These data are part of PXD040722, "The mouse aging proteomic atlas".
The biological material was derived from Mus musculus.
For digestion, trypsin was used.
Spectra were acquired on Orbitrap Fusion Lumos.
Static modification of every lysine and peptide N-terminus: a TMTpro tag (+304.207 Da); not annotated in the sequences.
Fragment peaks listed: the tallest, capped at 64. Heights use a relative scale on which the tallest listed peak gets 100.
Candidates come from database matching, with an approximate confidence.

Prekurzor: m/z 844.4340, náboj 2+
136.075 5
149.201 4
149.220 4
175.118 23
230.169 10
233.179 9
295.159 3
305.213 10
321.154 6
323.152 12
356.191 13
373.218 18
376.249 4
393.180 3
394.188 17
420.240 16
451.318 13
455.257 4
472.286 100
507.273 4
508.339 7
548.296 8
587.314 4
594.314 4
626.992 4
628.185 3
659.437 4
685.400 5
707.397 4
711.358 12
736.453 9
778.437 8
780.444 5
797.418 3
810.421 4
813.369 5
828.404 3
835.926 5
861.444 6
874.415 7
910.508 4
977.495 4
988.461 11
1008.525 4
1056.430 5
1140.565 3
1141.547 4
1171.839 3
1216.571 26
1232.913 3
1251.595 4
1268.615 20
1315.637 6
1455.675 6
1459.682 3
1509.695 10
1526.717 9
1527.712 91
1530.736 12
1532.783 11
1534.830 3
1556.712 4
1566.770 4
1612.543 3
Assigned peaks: 175.12 y_1 +R, 373.22 y_3 +PT, 472.29 y_4 +V, 587.31 y_5 +D, 977.50 y_8 +YNI, 1140.57 y_9 +Y, 1268.62 y_10 +Q, 420.24 b_1 +D, 548.30 b_2 +Q, 711.36 b_3 +Y, 874.42 b_4 +Y, 988.46 b_5 +N, 1216.57 b_7 +ID, 1315.64 b_8 +V, 356.19 y_3-17, 455.26 y_4-17, 797.42 y_7-17, 1251.60 y_10-17, 835.93 parent-17^2, 136.08 imm. Y, 305.21 cleaved tag
Best match: DQYYNIDVPTR - near certain
PTMs: only the fixed ones | Elemental formula: C69[13C]7H115N17[15N]2O24 | Bonds covered: 9 of 10 | From protein: Proteoglycan 4 (Prg4, Q9JM99) | Protein positions: 1023-1033 | Residues the ladder does not order: P9-T10